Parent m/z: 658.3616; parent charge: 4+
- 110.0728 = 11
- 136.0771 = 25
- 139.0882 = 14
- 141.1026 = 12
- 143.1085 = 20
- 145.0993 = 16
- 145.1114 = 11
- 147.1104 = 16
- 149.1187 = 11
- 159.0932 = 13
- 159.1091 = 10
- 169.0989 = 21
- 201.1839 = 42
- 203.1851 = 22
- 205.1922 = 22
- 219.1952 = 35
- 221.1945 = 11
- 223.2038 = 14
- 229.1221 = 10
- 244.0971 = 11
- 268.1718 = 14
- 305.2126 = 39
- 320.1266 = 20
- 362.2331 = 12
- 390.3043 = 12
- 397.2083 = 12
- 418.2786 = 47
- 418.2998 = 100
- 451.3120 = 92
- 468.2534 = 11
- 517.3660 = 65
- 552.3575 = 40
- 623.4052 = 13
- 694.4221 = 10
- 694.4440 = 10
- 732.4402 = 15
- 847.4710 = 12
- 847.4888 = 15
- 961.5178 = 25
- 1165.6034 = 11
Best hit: [iTRAQ8plex]-LVSQDNFGFDLPAVEAATK[iTRAQ8plex], probability 0.99
PTMs: an iTRAQ 8-plex tag on the N-terminus and an iTRAQ 8-plex tag on K19
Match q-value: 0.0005
Protein: Spectrin beta chain (SPTBN1, A0ABI7VQT8)
Organism: Felis catus
Precursor neutral mass: 2629.417 Da
Matched peaks:
* 141.1026 = int(PA-CO)
* 169.0989 = int(PA)
* 268.1718 = y2-NH3++
* 305.2126 = tag ion
* 320.1266 = int(GFD)
* 390.3043 = a1
* 397.2083 = int(DLPA)
* 418.2998 = b1
* 451.3120 = y1
* 517.3660 = b2
* 552.3575 = y2
* 623.4052 = y3
* 694.4440 = y4
* 847.4888 = b5
* 961.5178 = b6
* 1165.6034 = b8

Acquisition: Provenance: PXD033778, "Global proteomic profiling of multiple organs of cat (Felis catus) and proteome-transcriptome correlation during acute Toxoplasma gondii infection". The sample was taken from Felis catus. Conditions of this sample: time: 7 days post-infection. Proteolysis was carried out with trypsin. Analysis was carried out on TripleTOF 5600.